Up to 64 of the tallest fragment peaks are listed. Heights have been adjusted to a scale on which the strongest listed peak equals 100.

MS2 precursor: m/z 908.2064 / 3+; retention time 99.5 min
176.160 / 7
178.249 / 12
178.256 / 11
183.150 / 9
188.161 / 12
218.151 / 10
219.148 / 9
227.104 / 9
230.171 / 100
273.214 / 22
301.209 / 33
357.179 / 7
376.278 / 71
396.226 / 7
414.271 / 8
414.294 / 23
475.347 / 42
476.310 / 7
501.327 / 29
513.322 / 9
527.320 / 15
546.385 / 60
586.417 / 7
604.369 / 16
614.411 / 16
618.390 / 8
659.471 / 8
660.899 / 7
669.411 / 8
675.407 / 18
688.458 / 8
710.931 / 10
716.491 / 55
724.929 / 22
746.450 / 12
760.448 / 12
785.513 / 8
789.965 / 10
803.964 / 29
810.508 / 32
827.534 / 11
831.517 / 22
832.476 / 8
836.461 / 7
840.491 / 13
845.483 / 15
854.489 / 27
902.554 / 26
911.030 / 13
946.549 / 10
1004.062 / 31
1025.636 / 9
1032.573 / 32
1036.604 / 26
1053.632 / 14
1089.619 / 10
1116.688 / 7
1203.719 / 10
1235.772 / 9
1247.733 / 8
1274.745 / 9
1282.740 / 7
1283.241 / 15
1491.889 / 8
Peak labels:
mz,ion
227.10,internal PE
230.17,whole tag
273.21,a(1)
301.21,b(1)
357.18,internal LADG
376.28,y(1)
396.23,internal PLGQ
414.27,b(6)^2+
414.29,b(2)
475.35,y(2)
501.33,b(3)
527.32,b(8)^2+
546.39,y(3)
586.42,a(4)
614.41,b(4)
659.47,y(4)
660.90,b(11)^2+
716.49,y(5)
724.93,b(12)^2+
760.45,b(13)^2+
803.96,b(14)^2+
810.51,b(6)-NH3
827.53,b(6)
831.52,y(6)
845.48,b(15)-H2O^2+
854.49,b(15)^2+
902.55,y(7)
911.03,b(16)^2+
946.55,b(17)^2+
1004.06,b(18)^2+
1025.64,a(8)
1032.57,b(19)^2+
1036.60,b(8)-NH3
1053.63,b(8)
1116.69,y(9)
1203.72,y(10)
Candidates, best first: {"(tmt)-ALSIGRPEPLGQASTLADGIAVK(tmt)": "secure"}
PTMs: a TMT 6/10/11-plex tag on the N-terminus and a TMT 6/10/11-plex tag on K23
Chemical formula: C115[13C]8H210N30[15N]2O36
Mass error: +6.6 ppm
Bonds covered: 18 of 22
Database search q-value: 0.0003
Neutral mass: 2721.597 Da
Peptide ends: one end was not made by the enzyme
Order taken from the database: G5-R6, P7-E8, P9-G11

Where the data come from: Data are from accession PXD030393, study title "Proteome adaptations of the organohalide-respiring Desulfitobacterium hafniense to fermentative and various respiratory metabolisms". The sample derives from Desulfitobacterium hafniense DCB-2. Recorded for this sample: strain: DCB-2; material: cells; extract: OFF-Gel peptide fraction; fraction: 07. Digestion enzyme: trypsin. Fragment spectra were generated by HCD and measured on Orbitrap Fusion Lumos.